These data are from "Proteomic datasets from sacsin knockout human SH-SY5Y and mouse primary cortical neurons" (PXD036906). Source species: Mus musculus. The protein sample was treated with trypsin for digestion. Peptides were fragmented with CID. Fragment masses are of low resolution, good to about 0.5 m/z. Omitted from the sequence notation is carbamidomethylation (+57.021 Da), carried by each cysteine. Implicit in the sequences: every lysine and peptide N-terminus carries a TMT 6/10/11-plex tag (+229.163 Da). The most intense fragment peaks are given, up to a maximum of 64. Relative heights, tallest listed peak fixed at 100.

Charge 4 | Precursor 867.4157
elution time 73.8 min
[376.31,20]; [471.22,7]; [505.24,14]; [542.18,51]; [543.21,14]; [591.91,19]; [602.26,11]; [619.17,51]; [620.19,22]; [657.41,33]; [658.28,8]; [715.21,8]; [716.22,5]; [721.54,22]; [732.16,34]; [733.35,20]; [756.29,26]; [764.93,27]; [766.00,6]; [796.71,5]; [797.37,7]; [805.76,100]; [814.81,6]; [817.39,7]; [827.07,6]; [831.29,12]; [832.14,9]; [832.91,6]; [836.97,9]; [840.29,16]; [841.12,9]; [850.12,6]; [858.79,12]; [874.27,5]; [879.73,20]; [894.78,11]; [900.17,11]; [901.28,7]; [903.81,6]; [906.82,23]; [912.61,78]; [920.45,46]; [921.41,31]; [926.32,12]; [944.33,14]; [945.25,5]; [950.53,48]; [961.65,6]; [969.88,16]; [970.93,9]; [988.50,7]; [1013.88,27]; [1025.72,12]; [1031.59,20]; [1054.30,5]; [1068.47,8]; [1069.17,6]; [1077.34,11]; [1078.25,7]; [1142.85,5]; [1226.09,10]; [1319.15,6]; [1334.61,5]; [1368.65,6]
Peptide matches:
  QLAPGMVQQMQSVCSDCNGEGEVINEK (prob. 99%)
Modifications: only the fixed ones | Chemical formula: C136[13C]8H238N38[15N]2O50S4 | Matched intensity: 47% | Bond coverage: 16 of 26 | Neutral mass: 3465.634 Da | Stretches of unproven order: Q1-L2, P4-V7, D16-E22
Matched peaks: {"y3": 619.17, "b3": 542.18, "y14(2+)": 920.45, "y4": 732.16, "b10(2+)": 657.41, "y16(2+)": 1013.88, "b12(2+)": 764.93, "y3 13C": 620.19, "y4 13C": 733.35, "y1": 376.31, "b9(2+)": 591.91, "y15(2+)": 969.88, "y13(2+)": 840.29, "y2": 505.24, "b3 13C": 543.21, "y5": 831.29, "b7": 926.32, "y9(2+) or y3-17": 602.26, "b14(2+)": 894.78, "y17(2+)": 1077.34, "y5 13C": 832.14, "y17-18(2+)": 1068.47, "y4-17": 715.21, "b2": 471.22, "y12(2+)": 796.71, "b8": 1054.30, "y18(2+)": 1142.85}